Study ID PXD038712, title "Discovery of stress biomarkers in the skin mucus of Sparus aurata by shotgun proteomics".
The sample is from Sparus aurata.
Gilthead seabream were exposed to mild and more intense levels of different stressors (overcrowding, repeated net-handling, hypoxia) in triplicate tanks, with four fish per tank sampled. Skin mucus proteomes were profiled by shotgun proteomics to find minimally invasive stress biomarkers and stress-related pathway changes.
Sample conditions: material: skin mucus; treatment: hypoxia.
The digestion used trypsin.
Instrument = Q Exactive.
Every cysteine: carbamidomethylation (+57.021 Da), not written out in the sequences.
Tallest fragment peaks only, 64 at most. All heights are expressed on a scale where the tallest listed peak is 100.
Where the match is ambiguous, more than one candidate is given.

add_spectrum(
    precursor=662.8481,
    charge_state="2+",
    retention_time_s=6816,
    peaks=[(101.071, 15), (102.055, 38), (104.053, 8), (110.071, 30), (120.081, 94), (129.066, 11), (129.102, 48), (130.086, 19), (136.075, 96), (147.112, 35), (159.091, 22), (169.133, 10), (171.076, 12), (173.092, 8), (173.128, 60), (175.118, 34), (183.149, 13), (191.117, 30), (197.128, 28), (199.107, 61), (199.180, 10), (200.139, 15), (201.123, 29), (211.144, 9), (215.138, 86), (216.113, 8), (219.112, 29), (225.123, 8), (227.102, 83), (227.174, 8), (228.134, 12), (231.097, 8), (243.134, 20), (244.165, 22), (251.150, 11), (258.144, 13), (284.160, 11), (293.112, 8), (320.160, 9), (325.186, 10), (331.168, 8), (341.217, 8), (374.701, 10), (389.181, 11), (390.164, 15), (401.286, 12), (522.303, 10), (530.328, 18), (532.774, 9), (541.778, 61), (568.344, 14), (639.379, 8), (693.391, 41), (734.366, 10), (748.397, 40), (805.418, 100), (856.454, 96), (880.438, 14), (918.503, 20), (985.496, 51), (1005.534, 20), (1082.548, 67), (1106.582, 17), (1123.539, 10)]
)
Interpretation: FATSLGPELSRF
Match confidence: firm
Also possible: none
Modifications: none
Monoisotopic mass: 1323.6823 Da
Precursor error: -0.5 ppm
Bonds covered: 6 of 11
Protein match: BAR/IMD domain-containing adapter protein 2 (BAIAP2, A0A671Z0J7)
Residues: 476-487
Taxon: Sparus aurata
Stretches of unproven order: F1-A2, P7-E8, L9-F12
Ions assigned:
- y4, 522.303
- y6, 748.397
- y6 2+, 374.701
- y7, 805.418
- y8, 918.503
- y9, 1005.534
- y10, 1106.582
- b2, 219.112
- b3, 320.160
- b4-H2O, 389.181
- b10-H2O, 985.496
- a2, 191.117
- SLG internal, 258.144
- immonium E, 102.055
- immonium F, 120.081